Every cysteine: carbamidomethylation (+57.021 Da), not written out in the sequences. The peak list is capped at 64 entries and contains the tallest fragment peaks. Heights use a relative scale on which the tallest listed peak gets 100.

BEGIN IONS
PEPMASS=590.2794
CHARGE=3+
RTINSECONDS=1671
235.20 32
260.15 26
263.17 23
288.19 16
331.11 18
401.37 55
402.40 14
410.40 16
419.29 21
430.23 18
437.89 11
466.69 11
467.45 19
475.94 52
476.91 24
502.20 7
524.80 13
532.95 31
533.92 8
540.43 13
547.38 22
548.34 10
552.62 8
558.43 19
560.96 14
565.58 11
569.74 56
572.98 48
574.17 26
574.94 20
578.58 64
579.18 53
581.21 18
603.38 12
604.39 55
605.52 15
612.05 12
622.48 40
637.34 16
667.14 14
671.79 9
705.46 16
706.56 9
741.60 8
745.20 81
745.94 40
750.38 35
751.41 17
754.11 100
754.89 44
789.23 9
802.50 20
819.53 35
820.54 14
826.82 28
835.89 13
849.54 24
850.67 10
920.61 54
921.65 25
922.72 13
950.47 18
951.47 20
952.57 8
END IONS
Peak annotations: 288.19 [y2+ +LR], 419.29 [y3+ +M], 547.38 [y4+ +Q], 604.39 [y5+ +G], 705.46 [y6+ +T], 754.11 [y13++], 263.17 [b2+ +VY], 532.95 [b9++], 612.05 [b11++ +TG], 741.60 [b13++ +QM], 502.20 [y9-H2O++], 235.20 [a2+], 475.94 [y8++ or b8++], 819.53 [y7+ or b7+], 950.47 [b8+ or y8+], 548.34 [y4+ iso1], 605.52 [y5+ iso1], 706.56 [y6+ iso1]
Candidate: VYFNHSAMNTGQMLR
Probability correct: 0.99
Runners-up: nothing close
Chemical formula: C76H117N23O22S2; Calculated monoisotopic mass: 1767.8185 Da; Mass error: -1.2 ppm; Intensity explained: 30%; Bond coverage: 6 of 14; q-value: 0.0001; Neutral mass: 1767.816 Da

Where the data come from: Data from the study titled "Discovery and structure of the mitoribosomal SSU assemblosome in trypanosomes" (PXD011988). Organism: Trypanosoma brucei brucei TREU927. Sample details: strain: TREU927; material: affinity-purified mitoribosomal small subunit assembly intermediate. Enzyme: trypsin. Data were collected on LTQ Orbitrap Elite. MS2 resolution: low (0.5 m/z tolerance).